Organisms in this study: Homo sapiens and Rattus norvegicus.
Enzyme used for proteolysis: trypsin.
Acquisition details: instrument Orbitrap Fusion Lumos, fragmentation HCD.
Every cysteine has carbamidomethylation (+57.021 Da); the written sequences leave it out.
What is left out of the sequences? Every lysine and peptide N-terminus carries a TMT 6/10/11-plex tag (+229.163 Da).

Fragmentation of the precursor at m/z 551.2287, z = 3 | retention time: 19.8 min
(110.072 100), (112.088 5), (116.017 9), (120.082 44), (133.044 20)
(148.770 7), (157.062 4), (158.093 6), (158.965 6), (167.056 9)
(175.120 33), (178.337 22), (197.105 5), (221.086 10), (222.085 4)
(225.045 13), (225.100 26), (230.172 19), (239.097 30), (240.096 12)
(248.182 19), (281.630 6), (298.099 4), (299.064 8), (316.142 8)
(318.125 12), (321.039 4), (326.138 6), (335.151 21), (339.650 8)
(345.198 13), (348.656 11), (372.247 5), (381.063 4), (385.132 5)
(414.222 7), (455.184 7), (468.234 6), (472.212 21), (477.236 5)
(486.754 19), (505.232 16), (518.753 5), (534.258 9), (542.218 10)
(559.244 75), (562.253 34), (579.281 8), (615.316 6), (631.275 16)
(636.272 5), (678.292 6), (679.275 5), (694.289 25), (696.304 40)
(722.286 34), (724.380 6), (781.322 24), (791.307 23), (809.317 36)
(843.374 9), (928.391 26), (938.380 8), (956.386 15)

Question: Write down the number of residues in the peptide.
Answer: The peptide has 11 residues.

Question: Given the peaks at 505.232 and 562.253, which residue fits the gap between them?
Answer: Spacing 57.021 -> glycine (G), residue mass 57.021.

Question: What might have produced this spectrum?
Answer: DCGCSFHSHCR
Match probability: 0.99

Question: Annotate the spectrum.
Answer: 110.072: imm. H, 112.088: imm. R-NH3, 120.082: imm. F, 133.044: imm. C(cam), 158.093: y1-NH3, 175.120: y1, 197.105: int(HS-CO), 225.100: int(HS), 230.172: tag ion, 298.099: int(HC), 318.125: y2-NH3, 335.151: y2, 339.650: y5-H2O++, 345.198: b1, 348.656: y5++, 385.132: int(SHC), 455.184: y3-NH3, 472.212: y3, 477.236: a2, 505.232: b2, 534.258: a3, 542.218: y4-NH3, 559.244: y4, 562.253: b3, 678.292: y5-H2O, 679.275: y5-NH3, 694.289: a4, 696.304: y5, 722.286: b4, 781.322: a5, 791.307: b5-H2O, 809.317: b5, 843.374: y6, 928.391: a6, 938.380: b6-H2O, 956.386: b6

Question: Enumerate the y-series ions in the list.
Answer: y1, y2, y3, y4, y5 and y6.

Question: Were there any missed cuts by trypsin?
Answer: No missed sites.

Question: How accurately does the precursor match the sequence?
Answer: Expected m/z 551.2290; deviation -0.6 ppm.